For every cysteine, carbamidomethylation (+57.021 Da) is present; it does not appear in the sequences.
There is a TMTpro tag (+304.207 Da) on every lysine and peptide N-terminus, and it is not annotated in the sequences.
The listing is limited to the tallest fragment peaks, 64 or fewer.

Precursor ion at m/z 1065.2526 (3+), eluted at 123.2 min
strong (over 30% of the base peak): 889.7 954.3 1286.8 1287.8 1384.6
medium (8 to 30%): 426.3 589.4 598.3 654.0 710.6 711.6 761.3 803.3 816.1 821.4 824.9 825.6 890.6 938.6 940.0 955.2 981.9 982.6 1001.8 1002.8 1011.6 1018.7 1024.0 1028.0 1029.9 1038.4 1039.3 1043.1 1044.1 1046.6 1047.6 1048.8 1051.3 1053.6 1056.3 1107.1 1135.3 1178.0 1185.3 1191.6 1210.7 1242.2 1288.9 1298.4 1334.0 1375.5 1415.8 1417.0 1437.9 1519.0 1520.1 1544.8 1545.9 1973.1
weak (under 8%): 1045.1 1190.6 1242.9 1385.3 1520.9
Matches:
  KQQAIELTQ[+0.9840]EEPYSDIIATPGPR	35%
  KQQAIELTQEEPYSDIIATPGPR via the M+1 peak	20%
Deamidation and a 13C precursor both add about 1 Da.
Neutral mass: 3192.736 Da
Assignments (best match): {"426.3": "y(4)", "589.4": "b(5)(2+)", "598.3": "y(6)", "654.0": "b(6)(2+)", "710.6": "b(7)(2+)", "761.3": "b(8)(2+)", "825.6": "b(9)(2+)", "954.3": "b(11)(2+)", "1046.6": "b(4)-H2O", "1047.6": "b(4)-NH3", "1048.8": "b(4)-NH3 13C", "1178.0": "b(5)", "1242.2": "b(16)(2+)", "1286.8": "y(12)", "1287.8": "y(12) 13C", "1384.6": "b(19)(2+)", "1415.8": "y(13)", "1417.0": "y(13) 13C", "1544.8": "y(14)", "1545.9": "y(14) 13C"}

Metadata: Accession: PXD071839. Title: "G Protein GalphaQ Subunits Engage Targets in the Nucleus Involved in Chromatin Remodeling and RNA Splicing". Taxonomy: Homo sapiens. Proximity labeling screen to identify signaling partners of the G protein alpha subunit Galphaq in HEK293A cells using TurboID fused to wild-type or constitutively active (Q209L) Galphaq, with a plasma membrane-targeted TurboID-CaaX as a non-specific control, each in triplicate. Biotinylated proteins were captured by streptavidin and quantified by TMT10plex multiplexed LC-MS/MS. Recorded for this sample: strain: HEK293A; material: cells; extract: streptavidin pulldown of biotinylated proteins; multiplexed conditions: Galphaq(Q209L)-TurboID, Galphaq(wild type)-TurboID, TurboID-CaaX control. enzyme=trypsin. Spectra from Orbitrap Fusion, fragmentation method CID. Low-resolution MS/MS; allow 0.5 m/z on fragment masses.